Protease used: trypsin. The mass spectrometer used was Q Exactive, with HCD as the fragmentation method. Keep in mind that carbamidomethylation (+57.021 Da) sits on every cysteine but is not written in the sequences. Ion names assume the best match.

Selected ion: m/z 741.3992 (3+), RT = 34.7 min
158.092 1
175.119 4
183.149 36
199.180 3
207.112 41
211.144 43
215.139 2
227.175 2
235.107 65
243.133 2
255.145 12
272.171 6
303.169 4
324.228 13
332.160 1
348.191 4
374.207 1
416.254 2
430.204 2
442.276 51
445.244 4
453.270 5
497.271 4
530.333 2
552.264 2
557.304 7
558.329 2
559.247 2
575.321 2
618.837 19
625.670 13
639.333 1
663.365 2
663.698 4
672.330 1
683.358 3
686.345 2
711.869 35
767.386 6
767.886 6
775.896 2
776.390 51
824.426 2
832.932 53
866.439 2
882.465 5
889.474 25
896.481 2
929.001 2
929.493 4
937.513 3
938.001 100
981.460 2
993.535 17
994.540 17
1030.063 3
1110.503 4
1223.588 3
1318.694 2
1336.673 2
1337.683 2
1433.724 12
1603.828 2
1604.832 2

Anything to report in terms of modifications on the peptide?
Yes. Modification list: deamidation on Q7.

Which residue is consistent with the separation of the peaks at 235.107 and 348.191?
The two peaks differ by 113.084; this matches leucine or isoleucine (L/I), residue mass 113.084.

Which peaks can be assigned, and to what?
{"y1 +R": 175.12, "y2 +P": 272.17, "y4 +GL": 442.28, "y5 +D": 557.30, "y6 +E": 686.35, "y8 +PI": 896.48, "y9 +P": 993.54, "y9++": 497.27, "y10++ +R": 575.32, "y11++ +S": 618.84, "y12++ +E": 683.36, "y13++ +G": 711.87, "y14++ +Q(+0.98)": 776.39, "y15++ +I": 832.93, "y16++ +L": 889.47, "y17++ +P": 938.00, "y17+++": 625.67, "y18++ +L": 994.54, "y18+++": 663.37, "y19++ +A": 1030.06, "b2 +YA": 235.11, "b3 +L": 348.19, "b4 +P": 445.24, "b5 +L": 558.33, "y1-NH3": 158.09, "y2-NH3": 255.15, "y14-H2O++": 767.39, "y17-H2O++": 929.00, "y17-NH3++": 929.49, "a2": 207.11, "a5": 530.33, "int(LP-CO)": 183.15, "int(LI-CO)": 199.18, "int(LP)": 211.14, "int(IQ(+0.98)-CO)": 215.14, "int(LI)": 227.18, "int(IQ(+0.98))": 243.13, "int(LPL)": 324.23, "int(GESR)": 430.20, "int(PLIQ(+0.98))": 453.27, "int(PPIED)": 552.26, "int(PLIQ(+0.98)GE)": 639.33, "y18+++ M+1": 663.70, "y14-H2O++ M+1": 767.89}

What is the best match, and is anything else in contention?
YALPLIQ(+0.98)GESRPPIEDGLPR (99%)